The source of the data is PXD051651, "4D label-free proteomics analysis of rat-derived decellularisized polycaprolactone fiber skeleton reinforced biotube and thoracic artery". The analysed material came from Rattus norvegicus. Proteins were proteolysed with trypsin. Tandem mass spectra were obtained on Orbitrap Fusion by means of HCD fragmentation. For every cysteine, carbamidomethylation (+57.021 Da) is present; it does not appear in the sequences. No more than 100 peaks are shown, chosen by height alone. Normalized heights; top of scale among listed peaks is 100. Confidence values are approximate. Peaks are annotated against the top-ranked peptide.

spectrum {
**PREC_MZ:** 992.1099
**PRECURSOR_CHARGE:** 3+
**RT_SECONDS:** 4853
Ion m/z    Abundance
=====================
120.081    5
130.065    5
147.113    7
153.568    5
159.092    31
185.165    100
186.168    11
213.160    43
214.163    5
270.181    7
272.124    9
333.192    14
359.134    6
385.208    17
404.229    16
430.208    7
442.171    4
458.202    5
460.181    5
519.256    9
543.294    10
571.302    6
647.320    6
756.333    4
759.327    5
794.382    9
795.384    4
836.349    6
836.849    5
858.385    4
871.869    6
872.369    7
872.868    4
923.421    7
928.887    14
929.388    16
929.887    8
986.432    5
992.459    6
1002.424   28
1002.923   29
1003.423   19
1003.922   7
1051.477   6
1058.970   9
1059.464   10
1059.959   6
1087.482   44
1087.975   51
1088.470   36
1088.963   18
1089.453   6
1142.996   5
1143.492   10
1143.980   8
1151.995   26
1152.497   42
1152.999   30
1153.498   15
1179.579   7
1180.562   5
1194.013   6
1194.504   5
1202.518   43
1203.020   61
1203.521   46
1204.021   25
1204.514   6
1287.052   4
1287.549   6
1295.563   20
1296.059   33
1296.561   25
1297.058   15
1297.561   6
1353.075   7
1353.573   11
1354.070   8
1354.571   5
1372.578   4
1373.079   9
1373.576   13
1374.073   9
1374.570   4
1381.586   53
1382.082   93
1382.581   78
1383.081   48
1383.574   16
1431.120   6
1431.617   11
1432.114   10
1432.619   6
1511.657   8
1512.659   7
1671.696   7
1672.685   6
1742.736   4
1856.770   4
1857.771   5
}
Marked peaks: 147.113 = y1 +K, 333.192 = y2 +W, 404.229 = y3 +A, 519.256 = y4 +D, 647.320 = y5 +Q, 794.382 = y6 +F, 923.421 = y7 +E, 1051.477 = y8 +Q, 1179.579 = y9 +K, 1511.657 = y12 +GCD, 756.333 = y12^2+, 1671.696 = y13 +C, 836.349 = y13^2+, 1742.736 = y14 +A, 871.869 = y14^2+, 1856.770 = y15 +N, 928.887 = y15^2+, 1002.424 = y16^2+ +F, 1058.970 = y17^2+ +L, 1087.482 = y18^2+ +G, 1151.995 = y19^2+ +E, 1202.518 = y20^2+ +T, 1295.563 = y21^2+ +W, 1353.075 = y22^2+ +D, 1381.586 = y23^2+ +G, 1431.120 = y24^2+ +V, 213.160 = b2 +IV, 270.181 = b3 +G, 385.208 = b4 +D, 1142.996 = y19-H2O^2+, 1143.492 = y19-NH3^2+, 1194.013 = y20-NH3^2+, 1287.052 = y21-NH3^2+, 1372.578 = y23-H2O^2+, 1373.079 = y23-NH3^2+, 185.165 = a2, 986.432 = p-NH3^3+, 272.124 = int. VGD, 359.134 = int. GDW, 458.202 = int. VGDW, 460.181 = int. GDWT, 120.081 = F immonium, 159.092 = W immonium, 186.168 = a2 iso1, 214.163 = b2 iso1, 795.384 = y6 iso1, 836.849 = y13^2+ iso1, 872.369 = y14^2+ iso1, 872.868 = y14^2+ iso2, 929.388 = y15^2+ iso1, 929.887 = y15^2+ iso2, 1002.923 = y16^2+ iso1, 1003.423 = y16^2+ iso2, 1003.922 = y16^2+ iso3, 1059.464 = y17^2+ iso1, 1059.959 = y17^2+ iso2, 1087.975 = y18^2+ iso1, 1088.470 = y18^2+ iso2, 1088.963 = y18^2+ iso3, 1152.497 = y19^2+ iso1, 1152.999 = y19^2+ iso2, 1153.498 = y19^2+ iso3, 1194.504 = y20-NH3^2+ iso1, 1203.020 = y20^2+ iso1, 1203.521 = y20^2+ iso2, 1204.021 = y20^2+ iso3, 1287.549 = y21-NH3^2+ iso1, 1296.059 = y21^2+ iso1, 1296.561 = y21^2+ iso2, 1297.058 = y21^2+ iso3, 1353.573 = y22^2+ iso1, 1354.070 = y22^2+ iso2, 1354.571 = y22^2+ iso3, 1373.576 = y23-NH3^2+ iso1, 1374.073 = y23-NH3^2+ iso2, 1374.570 = y23-NH3^2+ iso3, 1382.082 = y23^2+ iso1, 1382.581 = y23^2+ iso2, 1383.081 = y23^2+ iso3, 1431.617 = y24^2+ iso1, 1432.114 = y24^2+ iso2, 1432.619 = y24^2+ iso3, 1512.659 = y12 iso1, 1857.771 = y15 iso1
Peptide matches: {"IVGDWTEGLFNACGCDKQEFQDAWK": "confident"}
Species: Rattus norvegicus
Residues whose order the peaks leave open: G14-D16